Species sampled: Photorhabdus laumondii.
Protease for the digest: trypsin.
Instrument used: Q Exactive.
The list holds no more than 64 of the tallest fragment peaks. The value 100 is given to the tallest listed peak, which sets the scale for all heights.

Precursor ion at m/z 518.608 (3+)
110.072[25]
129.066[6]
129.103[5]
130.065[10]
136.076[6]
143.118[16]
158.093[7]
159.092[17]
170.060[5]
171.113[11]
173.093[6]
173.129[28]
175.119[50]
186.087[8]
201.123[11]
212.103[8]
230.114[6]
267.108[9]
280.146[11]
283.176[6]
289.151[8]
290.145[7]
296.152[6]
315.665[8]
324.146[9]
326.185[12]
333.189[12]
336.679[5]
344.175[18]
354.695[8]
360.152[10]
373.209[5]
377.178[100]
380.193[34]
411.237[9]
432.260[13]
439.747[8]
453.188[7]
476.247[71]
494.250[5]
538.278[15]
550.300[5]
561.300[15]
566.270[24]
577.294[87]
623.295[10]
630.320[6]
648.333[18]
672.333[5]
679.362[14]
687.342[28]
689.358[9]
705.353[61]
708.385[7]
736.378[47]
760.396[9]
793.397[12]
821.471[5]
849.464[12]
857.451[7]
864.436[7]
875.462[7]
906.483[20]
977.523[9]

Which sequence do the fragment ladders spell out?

At charge 3+, a precursor m/z of 518.608 gives a neutral mass of 1552.802 Da.

y series read C-terminus first; origin at water plus a proton (19.018):
y1 175.119: +156.101 = R
y2 290.145: +115.026 = D
y3 377.178: +87.033 = S
y4 476.247: +99.069 = V
y5 577.294: +101.047 = T
y6 648.333: +71.039 = A
y7 705.353: +57.020 = G
y9 875.462: +170.109 = a gap (could be A + V, or G + L/I, in either order)
Spacing between the final y ion and MH+: 678.35 = residues not identified by this step

b-ion series, N-terminus onward, starting at 1.007 (a proton):
b(n) 380.193: +379.186 = residues not identified by this step
b(n) 566.270: +186.077 = W
b(n) 679.362: +113.092 = L/I
b(n) 736.378: +57.016 = G
b(n) 849.464: +113.086 = L/I
b(n) 906.483: +57.019 = G
b(n) 977.523: +71.040 = A

Combined: [379.186]WLGLGATVSDR. These steps give only the mass of each gap. Leu and Ile weigh the same, so both are written L.

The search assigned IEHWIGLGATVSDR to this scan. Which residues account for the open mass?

IEH weighs 379.186, for the gap of 379.186.
Total: 1552.800 Da calculated, 1552.802 Da from the precursor.

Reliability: high
Peak labels:
377.178	y3
577.294	y5
476.247	y4
705.353	y7
175.119	y1
736.378	b6
380.193	b3
173.129	int TV-28
687.342	y7-18
110.072	immonium H
566.270	b4
906.483	b8
648.333	y6
344.175	y7-18^2+
159.092	immonium W
143.118	int IG-28
538.278	a4
679.362	b5
849.464	b7
171.113	int IG
280.146	y5-18^2+
201.123	int TV
360.152	y3-17
324.146	int HW
267.108	int EH
977.523	b9
315.665	y6-18^2+
289.151	y5^2+
875.462	y9
453.188	int EHW
158.093	y1-17
290.145	y2
708.385	a6
857.451	y9-18
129.066	int GA
230.114	y4-17^2+
630.320	y6-18
173.093	int AT
296.152	int HW-28
494.250	int HWIG
821.471	a7